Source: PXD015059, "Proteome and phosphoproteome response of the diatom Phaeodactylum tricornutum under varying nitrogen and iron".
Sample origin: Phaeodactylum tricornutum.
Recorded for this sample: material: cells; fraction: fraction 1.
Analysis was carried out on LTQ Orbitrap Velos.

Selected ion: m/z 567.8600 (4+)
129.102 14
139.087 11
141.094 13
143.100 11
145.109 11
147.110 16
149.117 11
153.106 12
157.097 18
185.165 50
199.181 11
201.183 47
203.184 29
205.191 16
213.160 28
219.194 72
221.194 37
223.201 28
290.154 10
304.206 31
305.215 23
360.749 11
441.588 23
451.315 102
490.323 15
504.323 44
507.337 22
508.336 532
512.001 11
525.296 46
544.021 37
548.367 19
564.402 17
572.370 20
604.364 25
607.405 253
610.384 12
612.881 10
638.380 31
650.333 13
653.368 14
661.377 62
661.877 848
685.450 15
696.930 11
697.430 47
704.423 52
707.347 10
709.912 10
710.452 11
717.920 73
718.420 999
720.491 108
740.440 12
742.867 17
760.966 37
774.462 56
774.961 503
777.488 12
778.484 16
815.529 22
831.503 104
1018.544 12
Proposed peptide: (itraq8)-K(itraq8)NGVEADLILVGK(itraq8)
Posterior probability: 99%
Other candidates: none found
Modifications: an iTRAQ 8-plex tag on the N-terminus, an iTRAQ 8-plex tag on K1 and an iTRAQ 8-plex tag on K13
Chemical formula: C81[13C]21H178N25[15N]3O28
Monoisotopic mass: 2267.3981 Da
Mass error: +5.6 ppm
Bond coverage: 8 of 12
Protein: ATP synthase gamma chain, chloroplastic (ATPC, Q41075)
Location: 165-177
Organism: Phaeodactylum tricornutum
Peak labels:
- b8++, 718.420
- b7++, 661.877
- y2, 508.336
- b9++, 774.961
- y3, 607.405
- y4, 720.491
- b10++, 831.503
- y1, 451.315
- LV-CO internal, 185.165
- b4++, 504.323
- y3++, 304.206
- LV internal, 213.160
- b6++, 604.364
- whole tag, 305.215
- GV internal, 157.097
- y2-H2O, 490.323
- b7-NH3++, 653.368
- GV-CO internal, 129.102
- y4++, 360.749
- b8-NH3++, 709.912